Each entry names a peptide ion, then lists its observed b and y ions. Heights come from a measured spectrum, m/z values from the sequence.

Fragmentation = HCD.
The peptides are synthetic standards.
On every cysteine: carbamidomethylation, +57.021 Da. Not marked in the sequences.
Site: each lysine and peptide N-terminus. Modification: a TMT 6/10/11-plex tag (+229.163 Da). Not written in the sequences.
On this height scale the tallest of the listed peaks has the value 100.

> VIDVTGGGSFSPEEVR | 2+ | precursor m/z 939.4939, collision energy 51
[
557.350 [100] <b3>
329.239 [97] <b1>
175.119 [90] <y1>
274.187 [50] <y2>
442.323 [24] <b2>
656.418 [12] <b4>
403.230 [9] <y3>
629.325 [6] <y5>
757.466 [4] <b5>
928.530 [3] <b8>
716.357 [2] <y6>
814.487 [2] <b6>
871.509 [2] <b7>
532.273 [1] <y4>
1015.562 [1] <b9>
]

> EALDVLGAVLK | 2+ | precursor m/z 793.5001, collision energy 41
[
658.361 [100] <b4>
359.213 [60] <b1>
376.276 [57] <y1>
430.250 [47] <b2>
489.360 [35] <y2>
757.429 [28] <b5>
716.487 [19] <y5>
543.334 [18] <b3>
927.535 [15] <b7>
588.428 [13] <y3>
998.572 [13] <b8>
870.513 [11] <b6>
829.571 [10] <y6>
659.465 [5] <y4>
1097.640 [5] <b9>
928.639 [4] <y7>
1043.666 [4] <y8>
1227.787 [2] <y10>
1156.750 [1] <y9>
1210.724 [1] <b10>
]

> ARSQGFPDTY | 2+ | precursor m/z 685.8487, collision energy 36
[
544.788 [100] <b8++>
876.489 [23] <b6>
438.748 [16] <b6++>
283.129 [13] <y2>
729.421 [13] <b5>
1088.569 [13] <b8>
182.081 [12] <y1>
495.209 [12] <y4>
365.214 [10] <b5++>
595.312 [8] <b9++>
487.274 [7] <b7++>
544.340 [4] <b3>
457.308 [3] <b2>
672.399 [3] <b4>
301.207 [2] <b1>
398.156 [1] <y3>
642.277 [1] <y5>
]

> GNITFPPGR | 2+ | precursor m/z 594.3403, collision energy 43
[
175.119 [100] <y1>
426.246 [91] <y4>
615.366 [81] <b4>
401.235 [61] <b2>
514.319 [44] <b3>
762.435 [39] <b5>
787.446 [32] <y7>
573.314 [27] <y5>
674.362 [25] <y6>
329.193 [23] <y3>
287.192 [16] <b1>
901.489 [9] <y8>
232.140 [8] <y2>
]

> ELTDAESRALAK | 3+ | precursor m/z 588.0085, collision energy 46
[
688.371 [100] <b4>
359.213 [61] <b1>
447.313 [59] <y2>
376.276 [54] <y1>
631.434 [29] <y4>
759.409 [29] <b5>
472.297 [27] <b2>
560.397 [25] <y3>
437.787 [21] <y6++>
537.827 [18] <y8++>
888.451 [17] <b6>
573.345 [15] <b3>
975.483 [8] <b7>
566.296 [7] <b8++>
702.406 [5] <y11++>
502.309 [3] <y7++>
]